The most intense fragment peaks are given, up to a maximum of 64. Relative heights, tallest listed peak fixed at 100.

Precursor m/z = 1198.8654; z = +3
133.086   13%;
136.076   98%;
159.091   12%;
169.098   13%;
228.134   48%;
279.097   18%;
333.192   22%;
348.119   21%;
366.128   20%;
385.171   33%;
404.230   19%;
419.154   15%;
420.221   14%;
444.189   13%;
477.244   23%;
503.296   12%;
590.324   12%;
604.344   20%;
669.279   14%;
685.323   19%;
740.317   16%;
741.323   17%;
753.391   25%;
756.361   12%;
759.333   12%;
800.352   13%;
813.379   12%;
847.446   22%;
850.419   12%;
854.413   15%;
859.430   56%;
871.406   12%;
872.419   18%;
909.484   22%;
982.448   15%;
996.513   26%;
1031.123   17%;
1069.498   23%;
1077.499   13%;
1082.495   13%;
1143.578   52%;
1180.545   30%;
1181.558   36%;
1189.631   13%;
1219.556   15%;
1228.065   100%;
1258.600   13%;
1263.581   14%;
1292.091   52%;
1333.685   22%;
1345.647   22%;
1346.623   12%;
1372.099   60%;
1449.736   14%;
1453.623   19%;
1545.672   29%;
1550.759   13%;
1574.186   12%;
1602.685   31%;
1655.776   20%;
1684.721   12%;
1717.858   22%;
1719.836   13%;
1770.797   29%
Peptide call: GGLYGGPSYC[Carbamidomethyl]GAPTSQRN[Deamidated]DYFSDFSGVYSQISR, 0.80; alternatively GGLYGGPSYC[Carbamidomethyl]GAPTSQ[Deamidated]RNDYFSDFSGVYSQISR, 0.15
Localization is not certain.
Fragment matches (best match):
133.086   13% <unassigned>;
136.076   98% <imm. Y>;
159.091   12% <unassigned>;
169.098   13% <int. AP>;
228.134   48% <b3>;
279.097   18% <int. DY>;
333.192   22% <unassigned>;
348.119   21% <unassigned>;
366.128   20% <unassigned>;
385.171   33% <unassigned>;
404.230   19% <unassigned>;
419.154   15% <unassigned>;
420.221   14% <unassigned>;
444.189   13% <unassigned>;
477.244   23% <unassigned>;
503.296   12% <y4>;
590.324   12% <y5>;
604.344   20% <unassigned>;
669.279   14% <unassigned>;
685.323   19% <int. PTSQRN[Deamidated]>;
740.317   16% <unassigned>;
741.323   17% <unassigned>;
753.391   25% <y6>;
756.361   12% <unassigned>;
759.333   12% <unassigned>;
800.352   13% <unassigned>;
813.379   12% <unassigned>;
847.446   22% <unassigned>;
850.419   12% <unassigned>;
854.413   15% <unassigned>;
859.430   56% <unassigned>;
871.406   12% <unassigned>;
872.419   18% <unassigned>;
909.484   22% <y8>;
982.448   15% <unassigned>;
996.513   26% <y9>;
1031.123   17% <unassigned>;
1069.498   23% <unassigned>;
1077.499   13% <unassigned>;
1082.495   13% <unassigned>;
1143.578   52% <y10>;
1180.545   30% <unassigned>;
1181.558   36% <unassigned>;
1189.631   13% <unassigned>;
1219.556   15% <y21-NH3++>;
1228.065   100% <y21++>;
1258.600   13% <y11>;
1263.581   14% <y22++>;
1292.091   52% <y23++>;
1333.685   22% <unassigned>;
1345.647   22% <y12>;
1346.623   12% <unassigned>;
1372.099   60% <b26++>;
1449.736   14% <unassigned>;
1453.623   19% <y25++>;
1545.672   29% <y27++>;
1550.759   13% <unassigned>;
1574.186   12% <y28++>;
1602.685   31% <y29++>;
1655.776   20% <y14>;
1684.721   12% <unassigned>;
1717.858   22% <unassigned>;
1719.836   13% <unassigned>;
1770.797   29% <y15>

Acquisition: The proteins underwent trypsin digestion. MS instrument: Q Exactive | fragmentation: HCD.